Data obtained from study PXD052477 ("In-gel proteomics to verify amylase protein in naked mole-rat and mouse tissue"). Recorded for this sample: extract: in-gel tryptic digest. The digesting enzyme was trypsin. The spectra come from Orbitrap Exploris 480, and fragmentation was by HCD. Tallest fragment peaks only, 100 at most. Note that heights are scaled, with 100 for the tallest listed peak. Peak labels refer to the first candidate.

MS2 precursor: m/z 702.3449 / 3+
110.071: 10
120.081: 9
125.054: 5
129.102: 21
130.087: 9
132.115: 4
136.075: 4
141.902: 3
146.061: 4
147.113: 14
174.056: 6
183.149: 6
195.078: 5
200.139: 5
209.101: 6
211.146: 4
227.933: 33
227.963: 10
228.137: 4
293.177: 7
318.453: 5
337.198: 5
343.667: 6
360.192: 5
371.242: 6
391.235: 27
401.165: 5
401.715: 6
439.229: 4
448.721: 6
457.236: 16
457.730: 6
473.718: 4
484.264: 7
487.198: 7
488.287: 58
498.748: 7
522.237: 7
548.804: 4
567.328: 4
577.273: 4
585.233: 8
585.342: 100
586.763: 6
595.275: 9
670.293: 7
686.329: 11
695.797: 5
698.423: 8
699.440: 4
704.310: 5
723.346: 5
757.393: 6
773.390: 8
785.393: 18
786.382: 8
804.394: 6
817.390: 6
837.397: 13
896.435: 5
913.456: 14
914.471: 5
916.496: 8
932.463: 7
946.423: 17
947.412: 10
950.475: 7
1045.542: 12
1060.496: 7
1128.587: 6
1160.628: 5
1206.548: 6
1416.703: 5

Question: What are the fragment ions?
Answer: 110.071 (imm(H)), 120.081 (imm(F)), 129.102 (y1-H2O+), 130.087 (y1-NH3+), 147.113 (y1+), 183.149 (int. LP-CO), 200.139 (b2+), 211.146 (int. LP), 228.137 (int. VQ), 293.177 (y5++), 337.198 (b3+), 343.667 (b6++), 391.235 (y3+), 448.721 (b8-NH3++), 457.236 (b8++), 484.264 (b4+), 487.198 (int. HFSD), 488.287 (y4+), 522.237 (b9-NH3++), 585.342 (y5+), 586.763 (b10-NH3++), 595.275 (b10++), 686.329 (b6+), 695.797 (b11-NH3++), 698.423 (y6+), 704.310 (b11++), 785.393 (b7+), 896.435 (b8-NH3+), 913.456 (b8+), 916.496 (y7+), 1045.542 (y8+), 1060.496 (b9+)

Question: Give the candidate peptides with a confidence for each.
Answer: KAHFSDVQM[Oxidation]EW[Dioxidation]LPPPFK
Confidence: 0.90

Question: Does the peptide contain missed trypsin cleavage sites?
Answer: It contains 1, located after K1.